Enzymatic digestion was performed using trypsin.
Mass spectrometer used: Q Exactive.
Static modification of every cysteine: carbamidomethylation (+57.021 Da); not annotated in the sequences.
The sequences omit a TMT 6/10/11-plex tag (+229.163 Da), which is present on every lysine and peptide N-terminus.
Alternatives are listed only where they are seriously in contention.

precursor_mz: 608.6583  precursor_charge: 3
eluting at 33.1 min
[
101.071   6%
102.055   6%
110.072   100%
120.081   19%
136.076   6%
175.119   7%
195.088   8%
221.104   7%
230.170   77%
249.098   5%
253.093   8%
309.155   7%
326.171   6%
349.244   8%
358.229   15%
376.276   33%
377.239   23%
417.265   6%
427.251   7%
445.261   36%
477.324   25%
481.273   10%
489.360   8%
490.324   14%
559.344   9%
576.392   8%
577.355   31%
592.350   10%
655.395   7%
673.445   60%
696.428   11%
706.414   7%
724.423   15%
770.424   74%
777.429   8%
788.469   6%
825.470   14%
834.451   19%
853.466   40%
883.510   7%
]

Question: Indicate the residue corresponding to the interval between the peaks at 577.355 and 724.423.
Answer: gap=147.068; residue=phenylalanine (F); residue mass=147.068

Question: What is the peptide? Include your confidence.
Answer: {"FISFEHGGQDTK": "firm, 99%"}

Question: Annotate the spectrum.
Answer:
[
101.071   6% [imm Q]
102.055   6% [imm E]
110.072   100% [imm H]
120.081   19% [imm F]
136.076   6% [?]
175.119   7% [?]
195.088   8% [internal HG]
221.104   7% [?]
230.170   77% [intact tag]
249.098   5% [?]
253.093   8% [?]
309.155   7% [?]
326.171   6% [?]
349.244   8% [a1]
358.229   15% [?]
376.276   33% [y1]
377.239   23% [b1]
417.265   6% [?]
427.251   7% [?]
445.261   36% [?]
477.324   25% [y2]
481.273   10% [?]
489.360   8% [?]
490.324   14% [b2]
559.344   9% [b3-H2O]
576.392   8% [?]
577.355   31% [b3]
592.350   10% [y3]
655.395   7% [?]
673.445   60% [?]
696.428   11% [a4]
706.414   7% [b4-H2O]
724.423   15% [b4]
770.424   74% [?]
777.429   8% [y5]
788.469   6% [?]
825.470   14% [a5]
834.451   19% [y6]
853.466   40% [b5]
883.510   7% [?]
]

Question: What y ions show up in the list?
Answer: y1, y2, y3, y5 and y6.

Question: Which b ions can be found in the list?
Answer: b1, b2, b3, b4 and b5.

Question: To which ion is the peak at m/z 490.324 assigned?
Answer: You are looking at b2 at m/z 490.324, which corresponds to the first 2 residues (FI), charge 1+.

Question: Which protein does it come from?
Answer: F-box only protein 2 (fbxo2, B0BLX4), residues 147 to 158.